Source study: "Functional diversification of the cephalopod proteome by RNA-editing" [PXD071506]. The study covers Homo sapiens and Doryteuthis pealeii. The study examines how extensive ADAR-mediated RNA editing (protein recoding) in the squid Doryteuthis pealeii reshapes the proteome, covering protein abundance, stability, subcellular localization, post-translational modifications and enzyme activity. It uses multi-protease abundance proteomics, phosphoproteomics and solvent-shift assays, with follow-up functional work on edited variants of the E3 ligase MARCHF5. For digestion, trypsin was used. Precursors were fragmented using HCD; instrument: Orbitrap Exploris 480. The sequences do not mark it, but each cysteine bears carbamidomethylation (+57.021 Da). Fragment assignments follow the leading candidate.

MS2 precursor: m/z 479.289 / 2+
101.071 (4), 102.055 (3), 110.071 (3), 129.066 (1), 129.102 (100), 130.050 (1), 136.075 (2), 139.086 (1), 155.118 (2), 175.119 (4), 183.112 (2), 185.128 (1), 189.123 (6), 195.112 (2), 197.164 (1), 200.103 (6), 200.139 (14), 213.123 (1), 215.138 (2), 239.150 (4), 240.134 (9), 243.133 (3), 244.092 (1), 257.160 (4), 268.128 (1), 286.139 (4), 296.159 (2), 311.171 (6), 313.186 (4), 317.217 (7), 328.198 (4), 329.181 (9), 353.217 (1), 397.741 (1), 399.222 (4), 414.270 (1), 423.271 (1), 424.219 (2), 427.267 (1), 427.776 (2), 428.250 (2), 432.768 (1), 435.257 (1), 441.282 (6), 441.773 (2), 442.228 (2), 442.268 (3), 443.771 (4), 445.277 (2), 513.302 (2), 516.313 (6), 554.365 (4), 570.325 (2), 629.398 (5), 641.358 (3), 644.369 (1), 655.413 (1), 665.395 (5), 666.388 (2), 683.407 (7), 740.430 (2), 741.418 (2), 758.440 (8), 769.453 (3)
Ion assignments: {"b(2)": 200.139, "b(3)": 329.181, "y(7)": 758.440, "y(3)": 317.217, "b(3)-H2O": 311.171, "internal IAQK": 441.282, "y(2)": 189.123, "y(5)": 516.313, "y(6)": 629.398, "y(8)^2+": 443.771, "internal IAQ": 313.186, "internal AQK": 328.198, "Q immonium": 101.071, "b(4)": 442.268, "b(6)": 641.358, "b(7)": 769.453, "E immonium": 102.055, "y(4)": 445.277, "internal EIAQ": 442.228, "y(7)-NH3": 741.418, "b(2)-NH3": 183.112, "y(4)-NH3": 428.250, "y(7)-H2O": 740.430, "b(5)": 513.302, "b(8)^2+": 441.773, "a(4)": 414.270, "y(4)-H2O": 427.267, "b(4)-NH3^2+": 213.123, "b(8)-H2O^2+": 432.768, "y(8)-NH3^2+": 435.257}
Candidate: AKEIAQKLG 0.99
Calculated mass: 956.5655 Da
Matched intensity: 38%
Backbone bonds with an ion: 8 of 8
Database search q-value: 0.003
Protein match: 60S ribosomal protein L7a (Q66V63)
Residues: 263-271
Precursor neutral mass: 956.563 Da
Order not fixed by the main ion series: none